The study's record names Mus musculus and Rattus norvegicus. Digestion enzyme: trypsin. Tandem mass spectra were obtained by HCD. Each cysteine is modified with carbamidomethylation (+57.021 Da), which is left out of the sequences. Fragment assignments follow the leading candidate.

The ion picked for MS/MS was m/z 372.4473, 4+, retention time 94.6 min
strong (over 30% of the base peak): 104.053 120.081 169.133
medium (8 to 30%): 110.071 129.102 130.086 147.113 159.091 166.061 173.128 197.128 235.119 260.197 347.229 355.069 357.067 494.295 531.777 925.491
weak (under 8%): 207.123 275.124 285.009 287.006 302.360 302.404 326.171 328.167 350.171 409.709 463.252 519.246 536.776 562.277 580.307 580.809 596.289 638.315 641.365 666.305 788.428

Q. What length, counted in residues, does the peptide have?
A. 12 residues.

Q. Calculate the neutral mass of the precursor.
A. The expression (m/z − 1.00728) × 4 evaluates to 1485.760 Da.

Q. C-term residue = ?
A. Lysine, K.

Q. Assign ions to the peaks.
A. 104.053 (M immonium), 110.071 (H immonium), 120.081 (F immonium), 129.102 (y1-H2O+), 130.086 (y1-NH3+), 147.113 (y1+), 169.133 (int. PV-CO), 197.128 (int. PV), 207.123 (int. PH-CO), 235.119 (int. PH), 260.197 (y2+), 275.124 (int. HH), 328.167 (b3+), 347.229 (y3+), 350.171 (b6++), 463.252 (y7++), 494.295 (y4+), 519.246 (int. PHHF), 531.777 (y8++), 562.277 (b5+), 580.307 (y9++), 580.809 (y9++ iso1), 641.365 (y5+), 666.305 (int. PHHFF), 788.428 (y6+), 925.491 (y7+)

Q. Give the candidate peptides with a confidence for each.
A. MPVPHHFFFSLK (99%)

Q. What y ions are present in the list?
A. y1, y2, y3, y4, y5, y6, y7, y8 and y9.

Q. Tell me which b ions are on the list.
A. b3, b5 and b6.

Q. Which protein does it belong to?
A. Dedicator of cyto-kinesis 3 (Dock3, F1M4N6, Rattus norvegicus), residues 211 to 222; the same sequence is also encoded elsewhere (other genes: 2).

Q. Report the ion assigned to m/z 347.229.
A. m/z 347.229: y3+, the last 3 residues (SLK), charge 1+.